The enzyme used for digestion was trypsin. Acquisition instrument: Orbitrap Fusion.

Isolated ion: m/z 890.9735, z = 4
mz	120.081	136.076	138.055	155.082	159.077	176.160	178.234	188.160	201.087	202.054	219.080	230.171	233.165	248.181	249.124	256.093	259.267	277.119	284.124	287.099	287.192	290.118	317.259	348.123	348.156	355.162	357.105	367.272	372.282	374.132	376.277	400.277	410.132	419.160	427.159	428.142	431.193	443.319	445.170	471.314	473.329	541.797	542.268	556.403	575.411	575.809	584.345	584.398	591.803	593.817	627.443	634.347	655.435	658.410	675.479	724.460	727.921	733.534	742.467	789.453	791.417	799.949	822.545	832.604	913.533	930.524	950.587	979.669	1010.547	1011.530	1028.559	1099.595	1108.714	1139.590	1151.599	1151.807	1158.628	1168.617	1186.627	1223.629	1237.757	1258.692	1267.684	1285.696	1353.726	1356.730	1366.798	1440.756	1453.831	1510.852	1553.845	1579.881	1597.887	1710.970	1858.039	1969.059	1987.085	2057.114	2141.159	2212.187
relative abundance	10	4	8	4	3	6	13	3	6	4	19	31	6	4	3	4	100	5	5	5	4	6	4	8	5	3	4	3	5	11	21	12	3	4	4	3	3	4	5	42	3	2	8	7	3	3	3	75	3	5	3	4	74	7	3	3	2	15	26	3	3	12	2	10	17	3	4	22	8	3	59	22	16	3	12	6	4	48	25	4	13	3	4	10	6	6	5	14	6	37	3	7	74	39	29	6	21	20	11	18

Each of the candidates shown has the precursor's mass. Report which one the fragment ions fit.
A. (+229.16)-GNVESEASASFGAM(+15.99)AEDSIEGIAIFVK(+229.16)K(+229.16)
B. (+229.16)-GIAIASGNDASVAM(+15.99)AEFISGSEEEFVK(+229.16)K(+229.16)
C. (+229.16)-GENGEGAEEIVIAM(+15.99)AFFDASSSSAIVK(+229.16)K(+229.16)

Candidate B: (+229.16)-GIAIASGNDASVAM(+15.99)AEFISGSEEEFVK(+229.16)K(+229.16).

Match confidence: 0.99
Fragment matches: y1 = 376.277 | y2 = 733.534 | y2(2+) = 367.272 | y3 = 832.604 | y4 = 979.669 | y5 = 1108.714 | y6 = 1237.757 | y7 = 1366.798 | y8 = 1453.831 | y9 = 1510.852 | y10 = 1597.887 | y11 = 1710.970 | y12 = 1858.039 | y13 = 1987.085 | b1 = 287.192 | b2 = 400.277 | b3 = 471.314 | b4 = 584.398 | b5 = 655.435 | b6 = 742.467 | b8 = 913.533 | b9 = 1028.559 | b10 = 1099.595 | b11 = 1186.627 | b12 = 1285.696 | b13 = 1356.730 | y10-H2O = 1579.881 | y13-H2O = 1969.059 | y15-CH4SO = 2141.159 | y16-CH4SO = 2212.187 | b6-H2O = 724.460 | b9-H2O = 1010.547 | b9-NH3 = 1011.530 | b11-H2O = 1168.617 | b12-H2O = 1267.684 | a2 = 372.282 | a3 = 443.319 | a4 = 556.403 | a5 = 627.443 | a11 = 1158.628 | int(AS) = 159.077 | int(AE) = 201.087 | int(AM(+15.99)) = 219.080 | int(EF-CO) = 249.124 | int(EF) = 277.119 | int(GND) = 287.099 | int(AM(+15.99)A) = 290.118 | int(M(+15.99)AE) = 348.123 | int(AEF) = 348.156 | int(SGND) = 374.132 | int(AM(+15.99)AE) = 419.160 | immonium F = 120.081 | tag ion = 230.171